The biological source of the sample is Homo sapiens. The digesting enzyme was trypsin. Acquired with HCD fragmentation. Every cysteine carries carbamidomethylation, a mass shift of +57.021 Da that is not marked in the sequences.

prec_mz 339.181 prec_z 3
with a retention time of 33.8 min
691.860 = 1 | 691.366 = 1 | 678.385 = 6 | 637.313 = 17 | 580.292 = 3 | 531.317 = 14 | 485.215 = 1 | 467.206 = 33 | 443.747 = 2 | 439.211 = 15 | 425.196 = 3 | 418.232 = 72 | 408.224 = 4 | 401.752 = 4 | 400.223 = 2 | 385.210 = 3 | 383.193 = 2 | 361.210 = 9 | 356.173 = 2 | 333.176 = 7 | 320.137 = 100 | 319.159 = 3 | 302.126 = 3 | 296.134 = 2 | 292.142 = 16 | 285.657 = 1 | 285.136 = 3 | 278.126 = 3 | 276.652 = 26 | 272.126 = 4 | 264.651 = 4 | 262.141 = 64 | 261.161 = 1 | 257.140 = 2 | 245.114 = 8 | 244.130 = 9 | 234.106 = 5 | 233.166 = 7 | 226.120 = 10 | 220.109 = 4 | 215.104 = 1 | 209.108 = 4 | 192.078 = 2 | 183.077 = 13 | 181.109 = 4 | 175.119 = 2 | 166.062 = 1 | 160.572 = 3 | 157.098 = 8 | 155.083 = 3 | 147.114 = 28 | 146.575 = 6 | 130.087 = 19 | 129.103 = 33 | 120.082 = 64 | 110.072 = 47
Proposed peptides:
1) [+42.0106]-SAHFLGVDK, 99%
Modifications: acetylation on the N-terminus; Chemical formula: C46H70N12O14; Theoretical neutral mass: 1014.5134 Da; Explained intensity: 84%; Bond coverage: 8 of 8; Protein match: rRNA methyltransferase 1, mitochondrial (MRM1, Q6IN84); Position in protein: 165-173; Taxon: Homo sapiens; Order not fixed by the main ion series: none
Matched peaks: 110.07 = Imm-H | 120.08 = Imm-F | 129.10 = y1-H2O | 130.09 = y1-NH3 | 147.11 = y1 | 157.10 = internal-GV | 160.57 = b3-H2O(2+) | 181.11 = y3(2+) | 183.08 = b2-H2O | 215.10 = internal-VD | 233.17 = internal-FL-CO | 234.11 = b4-H2O(2+) | 244.13 = y2-H2O | 245.11 = y2-NH3 | 257.14 = internal-HF-CO | 261.16 = internal-FL | 262.14 = y2 | 272.13 = internal-GVD | 285.14 = internal-HF | 319.16 = b6-H2O(2+) | 320.14 = b3-H2O | 333.18 = precursor-H2O(3+) | 356.17 = internal-AHF | 361.21 = y3 | 385.21 = internal-LGVD | 400.22 = y4-H2O | 408.22 = y7(2+) | 418.23 = y4 | 443.75 = y8(2+) | 467.21 = b4-H2O | 485.22 = b4 | 531.32 = y5 | 580.29 = b5-H2O | 637.31 = b6-H2O | 678.39 = y6